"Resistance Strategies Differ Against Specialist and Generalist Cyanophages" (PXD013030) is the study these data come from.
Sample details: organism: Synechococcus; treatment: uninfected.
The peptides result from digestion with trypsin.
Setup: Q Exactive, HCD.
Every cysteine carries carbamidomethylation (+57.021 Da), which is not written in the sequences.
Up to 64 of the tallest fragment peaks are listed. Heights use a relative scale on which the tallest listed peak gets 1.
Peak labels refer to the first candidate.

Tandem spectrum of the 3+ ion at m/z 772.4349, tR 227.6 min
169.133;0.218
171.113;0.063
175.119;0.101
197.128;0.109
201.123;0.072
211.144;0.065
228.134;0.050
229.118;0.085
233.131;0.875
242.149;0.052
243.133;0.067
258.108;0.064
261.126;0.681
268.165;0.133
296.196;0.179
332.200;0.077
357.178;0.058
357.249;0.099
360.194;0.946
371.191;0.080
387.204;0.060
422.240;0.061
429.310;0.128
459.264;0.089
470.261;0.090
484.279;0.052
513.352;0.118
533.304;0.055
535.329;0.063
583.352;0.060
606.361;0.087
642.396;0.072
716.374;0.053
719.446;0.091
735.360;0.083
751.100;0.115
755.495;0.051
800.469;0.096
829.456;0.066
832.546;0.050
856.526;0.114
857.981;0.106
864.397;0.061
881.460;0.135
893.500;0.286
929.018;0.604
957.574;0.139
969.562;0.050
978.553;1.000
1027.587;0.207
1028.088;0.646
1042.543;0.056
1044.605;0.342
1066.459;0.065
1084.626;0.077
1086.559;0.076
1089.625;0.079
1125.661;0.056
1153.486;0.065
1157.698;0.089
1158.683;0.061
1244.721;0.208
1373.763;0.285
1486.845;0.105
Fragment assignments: 171.11: internal VA, 197.13: b2-CH4SO, 201.12: internal SL, 211.14: internal PL, 229.12: internal DL, 233.13: a2, 242.15: internal VAA, 243.13: internal IE, 258.11: internal AAD, 261.13: b2, 296.20: b3-CH4SO, 332.20: a3, 357.18: internal VAAD, 357.25: y3, 360.19: b3, 371.19: internal AADL, 459.26: b4, 513.35: y4, 642.40: y5, 751.10: p-CH4SO+++, 800.47: y14++, 829.46: b8, 856.53: y7, 857.98: y15++, 893.50: y16++, 929.02: y17++, 957.57: y8, 978.55: y18++, 1027.59: y9-NH3, 1028.09: y19++, 1044.61: y9, 1084.63: y20++, 1157.70: y10, 1244.72: y11, 1373.76: y12, 1486.85: y13
Peptide candidates:
- M[+15.9949]LVVAADLIESLSTTLERPLK - 99%
Chemical formula: C102H179N25O33S
Calculated mass: 2314.2818 Da
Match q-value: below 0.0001
Residues whose order the peaks leave open: T15-L16, P19-K21